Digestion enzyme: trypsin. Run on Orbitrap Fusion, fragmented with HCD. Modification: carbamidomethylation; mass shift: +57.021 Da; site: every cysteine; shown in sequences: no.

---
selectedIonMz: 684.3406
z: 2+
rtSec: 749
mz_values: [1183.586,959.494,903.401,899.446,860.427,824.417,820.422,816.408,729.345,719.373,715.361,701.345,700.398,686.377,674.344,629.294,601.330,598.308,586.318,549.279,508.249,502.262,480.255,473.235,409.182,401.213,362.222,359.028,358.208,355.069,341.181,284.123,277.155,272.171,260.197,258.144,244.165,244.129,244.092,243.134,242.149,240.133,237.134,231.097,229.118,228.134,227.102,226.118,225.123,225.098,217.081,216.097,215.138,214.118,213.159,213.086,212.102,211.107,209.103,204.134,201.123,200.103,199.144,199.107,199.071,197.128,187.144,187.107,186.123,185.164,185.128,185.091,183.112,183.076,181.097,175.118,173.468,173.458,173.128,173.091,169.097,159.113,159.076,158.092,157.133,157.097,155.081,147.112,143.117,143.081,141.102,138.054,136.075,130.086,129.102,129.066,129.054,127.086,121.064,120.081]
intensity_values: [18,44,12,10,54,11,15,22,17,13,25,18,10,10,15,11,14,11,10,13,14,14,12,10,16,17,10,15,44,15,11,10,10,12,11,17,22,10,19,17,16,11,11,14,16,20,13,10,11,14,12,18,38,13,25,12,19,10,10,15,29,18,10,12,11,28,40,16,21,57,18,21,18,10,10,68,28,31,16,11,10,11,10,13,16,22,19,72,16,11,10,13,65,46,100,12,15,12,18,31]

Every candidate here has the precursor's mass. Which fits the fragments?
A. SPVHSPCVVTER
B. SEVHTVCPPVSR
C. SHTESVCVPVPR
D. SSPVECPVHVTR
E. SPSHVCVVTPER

SPSHVCVVTPER, listed as E.

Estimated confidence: confident, 99%
Labelled peaks: 157.10: a2, 158.09: y1-17, 175.12: y1, 185.09: b2, 244.13: a3, 401.21: y3, 409.18: b4, 480.26: y8^2, 502.26: y4, 508.25: b5, 601.33: y5, 700.40: y6, 860.43: y7, 959.49: y8, 1183.59: y10